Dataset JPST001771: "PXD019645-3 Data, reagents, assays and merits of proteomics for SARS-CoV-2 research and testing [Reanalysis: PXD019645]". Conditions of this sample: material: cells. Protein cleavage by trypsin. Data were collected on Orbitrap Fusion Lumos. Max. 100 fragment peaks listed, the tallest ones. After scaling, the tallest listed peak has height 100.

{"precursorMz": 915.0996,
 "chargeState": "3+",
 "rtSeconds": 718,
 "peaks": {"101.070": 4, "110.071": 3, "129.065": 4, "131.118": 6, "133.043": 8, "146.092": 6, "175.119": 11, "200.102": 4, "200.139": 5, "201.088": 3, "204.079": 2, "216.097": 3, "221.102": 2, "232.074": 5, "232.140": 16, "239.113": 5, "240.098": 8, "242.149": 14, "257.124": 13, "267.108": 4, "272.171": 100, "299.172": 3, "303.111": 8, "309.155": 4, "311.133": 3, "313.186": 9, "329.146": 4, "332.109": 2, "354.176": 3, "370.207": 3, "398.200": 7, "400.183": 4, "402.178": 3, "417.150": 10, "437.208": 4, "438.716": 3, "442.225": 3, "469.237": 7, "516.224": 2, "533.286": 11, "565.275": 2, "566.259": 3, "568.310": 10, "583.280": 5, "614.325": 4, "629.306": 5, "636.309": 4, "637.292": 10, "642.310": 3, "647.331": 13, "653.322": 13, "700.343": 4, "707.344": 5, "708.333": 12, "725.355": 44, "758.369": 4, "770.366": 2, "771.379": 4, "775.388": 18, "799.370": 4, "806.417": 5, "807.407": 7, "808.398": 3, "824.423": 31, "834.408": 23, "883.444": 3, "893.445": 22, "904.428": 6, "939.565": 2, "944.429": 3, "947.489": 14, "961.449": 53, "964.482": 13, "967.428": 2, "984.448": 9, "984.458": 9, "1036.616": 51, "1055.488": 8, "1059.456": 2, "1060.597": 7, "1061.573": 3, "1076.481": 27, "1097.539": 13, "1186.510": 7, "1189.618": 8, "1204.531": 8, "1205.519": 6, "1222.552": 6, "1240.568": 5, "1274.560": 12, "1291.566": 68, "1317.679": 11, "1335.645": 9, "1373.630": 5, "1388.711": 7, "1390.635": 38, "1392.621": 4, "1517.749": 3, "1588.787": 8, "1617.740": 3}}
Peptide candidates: {"QQPTQAAVC[Carbamidomethyl]AANIVSQDGEQNGLMGR": "99%"}
PTMs: carbamidomethylation on C9 | Precursor error: -1.6 ppm | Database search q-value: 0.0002 | Order not fixed by the main ion series: T4-Q5, A11-N12, G22-M24
Annotation: 175.119 = y1 | 232.140 = y2 | 533.286 = y5 | 647.331 = y6 | 775.388 = y7 | 904.428 = y8 | 961.449 = y9 | 1076.481 = y10 | 1204.531 = y11 | 1291.566 = y12 | 1390.635 = y13 | 257.124 = b2 | 354.176 = b3 | 583.280 = b5 | 725.355 = b7 | 824.423 = b8 | 984.458 = b9 | 1055.488 = b10 | 1240.568 = b12 | 758.369 = y7-NH3 | 944.429 = y9-NH3 | 1059.456 = y10-NH3 | 1186.510 = y11-H2O | 239.113 = b2-H2O | 240.098 = b2-NH3 | 437.208 = b4-H2O | 565.275 = b5-H2O | 566.259 = b5-NH3 | 636.309 = b6-H2O | 637.292 = b6-NH3 | 707.344 = b7-H2O | 708.333 = b7-NH3 | 806.417 = b8-H2O | 807.407 = b8-NH3 | 967.428 = b9-NH3 | 1222.552 = b12-H2O | 1335.645 = b13-H2O | 101.070 = a1 | 200.102 = internal-QA | 204.079 = internal-C[Carbamidomethyl]A-CO | 216.097 = internal-SQ | 232.074 = internal-C[Carbamidomethyl]A | 242.149 = internal-AAV | 299.172 = internal-ANI | 303.111 = internal-C[Carbamidomethyl]AA | 370.207 = internal-QAAV | 398.200 = internal-PTQA | 402.178 = internal-AAVC[Carbamidomethyl] | 469.237 = internal-PTQAA | 568.310 = internal-PTQAAV | 133.043 = imm(C(cam))